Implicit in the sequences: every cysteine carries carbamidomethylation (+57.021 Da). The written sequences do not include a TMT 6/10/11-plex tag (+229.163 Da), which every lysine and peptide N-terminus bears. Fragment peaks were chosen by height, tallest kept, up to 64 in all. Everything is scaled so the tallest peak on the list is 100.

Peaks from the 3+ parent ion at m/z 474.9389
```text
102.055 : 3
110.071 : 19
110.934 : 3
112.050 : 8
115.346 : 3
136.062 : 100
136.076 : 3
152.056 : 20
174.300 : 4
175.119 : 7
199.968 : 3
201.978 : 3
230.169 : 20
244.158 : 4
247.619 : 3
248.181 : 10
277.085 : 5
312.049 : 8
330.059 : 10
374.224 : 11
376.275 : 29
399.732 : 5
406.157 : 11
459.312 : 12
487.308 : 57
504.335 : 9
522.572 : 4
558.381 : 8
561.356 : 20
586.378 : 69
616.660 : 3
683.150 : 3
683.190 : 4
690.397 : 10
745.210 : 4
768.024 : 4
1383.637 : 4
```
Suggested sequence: GSLVM(ox)EGQK
ID confidence: 99%
Alternative assignments: none
Modified residues: oxidation on M5
Theoretical neutral mass: 1421.7954 Da
Matched intensity: 51%
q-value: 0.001
Protein: Alpha-2-macroglobulin-like protein 1 (A2ML1, A8K2U0)
Taxon: Homo sapiens
Explained peaks: 102.055 = imm. E, 230.169 = intact tag, 244.158 = y2-NH3++, 277.085 = internal M(ox)E, 374.224 = b2, 376.275 = y1, 459.312 = a3, 487.308 = b3, 504.335 = y2, 558.381 = a4, 561.356 = y3, 586.378 = b4, 690.397 = y4

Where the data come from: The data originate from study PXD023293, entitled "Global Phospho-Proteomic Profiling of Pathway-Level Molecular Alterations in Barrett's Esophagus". Derived from Homo sapiens. Recorded for this sample: material: esophageal biopsy; multiplexed: Barrett's esophagus, paired adjacent normal and non-Barrett's control biopsies. enzyme=trypsin. Analysis was carried out on Q Exactive HF-X. Peaks come from MaxQuant's processed lists, in which most multiply charged fragments are given as 1+.